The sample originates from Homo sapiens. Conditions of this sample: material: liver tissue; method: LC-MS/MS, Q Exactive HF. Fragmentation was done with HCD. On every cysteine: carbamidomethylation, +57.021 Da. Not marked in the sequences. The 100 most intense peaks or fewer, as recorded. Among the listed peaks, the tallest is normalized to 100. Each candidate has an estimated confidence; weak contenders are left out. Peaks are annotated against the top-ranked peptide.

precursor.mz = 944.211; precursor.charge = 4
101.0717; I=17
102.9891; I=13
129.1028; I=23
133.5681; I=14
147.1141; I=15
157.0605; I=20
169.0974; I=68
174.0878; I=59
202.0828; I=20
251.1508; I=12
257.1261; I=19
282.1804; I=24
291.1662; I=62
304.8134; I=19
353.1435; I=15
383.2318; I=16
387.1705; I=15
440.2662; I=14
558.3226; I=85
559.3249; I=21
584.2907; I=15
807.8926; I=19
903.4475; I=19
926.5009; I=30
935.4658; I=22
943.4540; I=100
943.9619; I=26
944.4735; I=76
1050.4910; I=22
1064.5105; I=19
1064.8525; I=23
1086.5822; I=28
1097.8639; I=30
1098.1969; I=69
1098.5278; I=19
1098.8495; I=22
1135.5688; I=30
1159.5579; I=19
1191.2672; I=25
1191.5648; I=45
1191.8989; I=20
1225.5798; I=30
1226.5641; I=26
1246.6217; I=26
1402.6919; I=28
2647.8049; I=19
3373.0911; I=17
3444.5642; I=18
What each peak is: 147.1141 = y1; 291.1662 = y3; 558.3226 = y6; 1086.5822 = y13; 1246.6217 = y14; 1191.2672 = y37+++; 202.0828 = b2; 129.1028 = y1-H2O; 935.4658 = y19-NH3++; 353.1435 = b4-NH3; 1050.4910 = b11-NH3; 1191.5648 = b24-NH3++; 174.0878 = a2; 943.9619 = p++++; 282.1804 = internal PAL; 383.2318 = internal PALT; 101.0717 = imm Q; 559.3249 = y6 13C
Peptide: NSPALTGNSQPQHQAAAAAAQQQQQCGGGGATKPAVSGK as its M+1 isotope
Certainty: 50%
Also possible: something else (50%)
Neutral mass: 3772.815 Da (M+1 peak)